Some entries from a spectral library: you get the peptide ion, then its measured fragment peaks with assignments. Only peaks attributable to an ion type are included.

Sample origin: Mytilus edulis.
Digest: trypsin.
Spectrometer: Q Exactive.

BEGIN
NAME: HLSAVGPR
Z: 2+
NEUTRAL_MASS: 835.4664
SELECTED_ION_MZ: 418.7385
m/z	Abund	ion
60.045	6	imm(S)
70.065	13	imm(P)
72.081	13	imm(V)
86.096	17	imm(L/I)
110.071	100	imm(H)
112.087	5	imm(R-NH3)
158.091	4	y1-NH3
175.118	11	y1
223.154	45	a2
251.149	25	b2
255.144	9	y2-NH3
258.143	3	internal SAV
312.165	12	y3-NH3
329.191	3	y3
499.297	5	y5
586.328	53	y6
699.410	29	y7
END
Certainty: very high, 99%